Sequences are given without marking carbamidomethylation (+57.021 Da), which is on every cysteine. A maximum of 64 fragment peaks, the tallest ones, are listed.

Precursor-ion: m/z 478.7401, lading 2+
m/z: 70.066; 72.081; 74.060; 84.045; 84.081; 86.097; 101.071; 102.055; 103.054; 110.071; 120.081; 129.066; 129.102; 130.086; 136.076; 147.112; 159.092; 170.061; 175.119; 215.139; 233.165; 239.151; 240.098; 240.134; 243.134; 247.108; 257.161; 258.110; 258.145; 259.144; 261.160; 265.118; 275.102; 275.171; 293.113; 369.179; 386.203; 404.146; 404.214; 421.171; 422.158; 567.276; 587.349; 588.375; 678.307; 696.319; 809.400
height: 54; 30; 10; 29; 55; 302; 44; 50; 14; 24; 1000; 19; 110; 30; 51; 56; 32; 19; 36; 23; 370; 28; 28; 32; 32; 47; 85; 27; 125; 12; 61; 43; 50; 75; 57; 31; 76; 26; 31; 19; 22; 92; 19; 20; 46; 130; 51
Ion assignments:
m/z 84.045: imm E-H2O
m/z 84.081: imm K-NH3
m/z 86.097: imm L/I
m/z 101.071: imm Q
m/z 102.055: imm E
m/z 120.081: imm F
m/z 129.102: y1-H2O
m/z 130.086: y1-NH3
m/z 136.076: imm Y
m/z 147.112: y1
m/z 215.139: int LE-CO
m/z 233.165: a2
m/z 240.098: int EQ-H2O
m/z 243.134: int LE
m/z 257.161: y2-H2O
m/z 258.110: int EQ
m/z 258.145: y2-NH3
m/z 261.160: b2
m/z 265.118: int EY-CO
m/z 275.102: int EY-H2O
m/z 275.171: y2
m/z 293.113: int EY
m/z 386.203: y3-H2O
m/z 404.146: int EYE-H2O
m/z 404.214: y3
m/z 421.171: int YEQ
m/z 422.158: int EYE
m/z 567.276: y4
m/z 678.307: y5-H2O
m/z 696.319: y5
m/z 809.400: y6
Proposed peptides: {"FLEYEQK": "99%"}
Mods: none; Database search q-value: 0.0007; Precursor neutral mass: 955.466 Da; Residues whose order the peaks leave open: none

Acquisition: Sample organism: Dreissena polymorpha. Proteins were digested with trypsin. MS/MS acquired on Q Exactive HF.